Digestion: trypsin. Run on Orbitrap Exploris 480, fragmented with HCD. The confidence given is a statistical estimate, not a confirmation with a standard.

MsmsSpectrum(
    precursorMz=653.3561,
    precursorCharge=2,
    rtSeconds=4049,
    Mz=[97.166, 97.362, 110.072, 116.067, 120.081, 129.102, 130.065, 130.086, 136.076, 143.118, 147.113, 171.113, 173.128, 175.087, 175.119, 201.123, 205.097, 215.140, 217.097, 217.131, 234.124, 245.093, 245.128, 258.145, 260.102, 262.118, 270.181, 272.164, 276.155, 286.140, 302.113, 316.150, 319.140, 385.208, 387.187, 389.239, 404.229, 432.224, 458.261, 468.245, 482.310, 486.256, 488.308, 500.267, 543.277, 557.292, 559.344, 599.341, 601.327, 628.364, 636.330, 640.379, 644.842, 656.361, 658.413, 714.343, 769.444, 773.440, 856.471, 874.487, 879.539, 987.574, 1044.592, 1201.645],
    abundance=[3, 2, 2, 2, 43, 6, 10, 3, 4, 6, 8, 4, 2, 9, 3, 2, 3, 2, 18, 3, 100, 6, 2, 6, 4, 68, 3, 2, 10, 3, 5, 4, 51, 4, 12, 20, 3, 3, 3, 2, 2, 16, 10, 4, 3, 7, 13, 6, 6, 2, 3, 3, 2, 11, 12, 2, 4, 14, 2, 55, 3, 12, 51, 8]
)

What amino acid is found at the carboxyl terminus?
K = lysine.

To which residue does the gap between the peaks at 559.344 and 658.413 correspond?
The interval measures 99.069 and matches valine (V), residue mass 99.068.

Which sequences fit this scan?
  NFGITDVAVIEK	99%

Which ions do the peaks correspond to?
Imm-F 120.081
y1-18 129.102
y1-17 130.086
int(GI-28) 143.118
y1 147.113
int(GI) 171.113
int(FG) 205.097
int(IT) 215.140
a2 234.124
b2-17 245.093
y2-18 258.145
b2 262.118
int(VAV) 270.181
y2 276.155
int(DVA) 286.140
b3-17 302.113
int(TDV) 316.150
b3 319.140
int(DVAV) 385.208
int(GITD) 387.187
y3 389.239
a4 404.229
b4 432.224
y4 488.308
y5 559.344
prec-17^2 644.842
y6 658.413
y7 773.440
y8-18 856.471
y8 874.487
y9 987.574
y10 1044.592

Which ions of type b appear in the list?
b2, b3 and b4.